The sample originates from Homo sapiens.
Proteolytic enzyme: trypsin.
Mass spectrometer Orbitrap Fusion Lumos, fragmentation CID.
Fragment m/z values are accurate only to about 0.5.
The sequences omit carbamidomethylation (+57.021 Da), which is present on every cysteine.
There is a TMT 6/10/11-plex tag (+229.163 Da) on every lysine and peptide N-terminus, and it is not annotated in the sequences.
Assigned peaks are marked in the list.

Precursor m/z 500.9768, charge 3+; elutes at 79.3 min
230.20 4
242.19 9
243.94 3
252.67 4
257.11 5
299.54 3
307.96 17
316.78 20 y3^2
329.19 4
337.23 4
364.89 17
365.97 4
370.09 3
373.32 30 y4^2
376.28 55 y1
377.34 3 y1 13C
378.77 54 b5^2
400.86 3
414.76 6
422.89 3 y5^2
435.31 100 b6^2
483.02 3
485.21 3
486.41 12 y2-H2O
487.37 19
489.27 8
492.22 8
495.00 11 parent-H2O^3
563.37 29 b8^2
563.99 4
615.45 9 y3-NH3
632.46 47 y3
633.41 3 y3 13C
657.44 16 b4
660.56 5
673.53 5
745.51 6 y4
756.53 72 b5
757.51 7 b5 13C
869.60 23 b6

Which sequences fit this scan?
1) VAEQVLQQK (confidence 99%)

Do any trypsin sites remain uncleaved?
There are none.

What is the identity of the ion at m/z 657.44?
The identity of the m/z 657.44 peak is b4: the first 4 residues (VAEQ), charge 1+.

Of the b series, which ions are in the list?
b4, b5, b6 and b8.